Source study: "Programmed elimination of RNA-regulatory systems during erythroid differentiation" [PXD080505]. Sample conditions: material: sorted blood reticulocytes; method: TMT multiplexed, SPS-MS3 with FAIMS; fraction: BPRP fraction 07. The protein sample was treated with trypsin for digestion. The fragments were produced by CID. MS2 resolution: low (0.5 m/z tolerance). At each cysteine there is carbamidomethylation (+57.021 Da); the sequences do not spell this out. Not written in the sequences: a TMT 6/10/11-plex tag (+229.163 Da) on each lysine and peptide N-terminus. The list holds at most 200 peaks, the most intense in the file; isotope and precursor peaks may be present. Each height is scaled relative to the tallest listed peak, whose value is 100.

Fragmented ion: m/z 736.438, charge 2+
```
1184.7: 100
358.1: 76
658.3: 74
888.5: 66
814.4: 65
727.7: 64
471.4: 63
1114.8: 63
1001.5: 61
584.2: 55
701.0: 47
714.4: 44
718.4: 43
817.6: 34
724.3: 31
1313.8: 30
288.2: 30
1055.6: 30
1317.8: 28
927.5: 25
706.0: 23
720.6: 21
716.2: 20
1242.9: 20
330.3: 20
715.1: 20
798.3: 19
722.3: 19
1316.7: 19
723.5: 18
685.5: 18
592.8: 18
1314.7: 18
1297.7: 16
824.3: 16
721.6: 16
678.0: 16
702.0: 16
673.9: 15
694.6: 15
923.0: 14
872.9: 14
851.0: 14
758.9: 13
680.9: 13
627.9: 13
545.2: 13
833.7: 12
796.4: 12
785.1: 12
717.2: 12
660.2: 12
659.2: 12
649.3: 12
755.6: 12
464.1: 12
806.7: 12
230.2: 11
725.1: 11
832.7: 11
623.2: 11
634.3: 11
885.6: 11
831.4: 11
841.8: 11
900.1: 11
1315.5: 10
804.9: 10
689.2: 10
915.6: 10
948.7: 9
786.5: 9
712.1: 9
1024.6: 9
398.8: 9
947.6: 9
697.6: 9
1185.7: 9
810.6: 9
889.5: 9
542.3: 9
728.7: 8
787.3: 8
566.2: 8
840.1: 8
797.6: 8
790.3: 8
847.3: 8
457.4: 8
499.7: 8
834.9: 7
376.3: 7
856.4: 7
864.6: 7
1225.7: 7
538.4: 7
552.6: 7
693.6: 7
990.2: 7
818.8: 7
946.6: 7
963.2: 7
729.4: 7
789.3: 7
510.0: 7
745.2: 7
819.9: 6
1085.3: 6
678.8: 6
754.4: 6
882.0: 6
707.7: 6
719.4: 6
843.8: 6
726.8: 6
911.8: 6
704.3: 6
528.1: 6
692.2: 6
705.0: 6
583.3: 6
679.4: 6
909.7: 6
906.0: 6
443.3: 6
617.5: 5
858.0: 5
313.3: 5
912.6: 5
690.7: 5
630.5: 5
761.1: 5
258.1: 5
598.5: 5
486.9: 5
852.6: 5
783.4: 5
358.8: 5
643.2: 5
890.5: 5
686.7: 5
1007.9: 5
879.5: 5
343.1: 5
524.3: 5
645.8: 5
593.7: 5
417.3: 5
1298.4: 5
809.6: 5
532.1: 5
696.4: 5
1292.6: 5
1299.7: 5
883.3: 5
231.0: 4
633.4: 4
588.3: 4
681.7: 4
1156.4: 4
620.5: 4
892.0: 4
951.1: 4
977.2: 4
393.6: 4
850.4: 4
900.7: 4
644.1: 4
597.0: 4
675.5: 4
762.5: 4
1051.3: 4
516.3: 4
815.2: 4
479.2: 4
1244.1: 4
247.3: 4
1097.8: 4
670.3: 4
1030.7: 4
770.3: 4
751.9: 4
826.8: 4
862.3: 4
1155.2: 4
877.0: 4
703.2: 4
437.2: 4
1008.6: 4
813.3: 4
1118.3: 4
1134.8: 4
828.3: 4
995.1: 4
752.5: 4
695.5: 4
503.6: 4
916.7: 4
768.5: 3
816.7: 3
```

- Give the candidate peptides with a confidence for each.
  {"QLITELQELR": "very strong, 99%"}

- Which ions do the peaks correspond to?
    288.2 y2+
  358.1 b1+
  417.3 y3+
  443.3 a2+
  471.4 b2+
  545.2 y4+
  584.2 b3+
  658.3 y5+
  659.2 y5+ isotope
  685.5 b4+
  686.7 b4+ isotope
  727.7 p-H2O++
  796.4 b5-H2O+
  797.6 b5-H2O+ isotope
  814.4 b5+
  888.5 y7+
  889.5 y7+ isotope
  927.5 b6+
  1001.5 y8+
  1055.6 b7+
  1114.8 y9+
  1184.7 b8+
  1185.7 b8+ isotope
  1297.7 b9+

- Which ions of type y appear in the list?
  y2, y3, y4, y5, y7, y8 and y9.

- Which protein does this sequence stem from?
  Kinetochore protein Spc24 (Spc24, Q9D083, Mus musculus), residues 103 to 112.

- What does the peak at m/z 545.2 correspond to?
  For m/z 545.2, the assignment is y4+: the last 4 residues (QELR), charge 1+.

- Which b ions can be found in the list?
  b1, b2, b3, b4, b5, b6, b7, b8 and b9.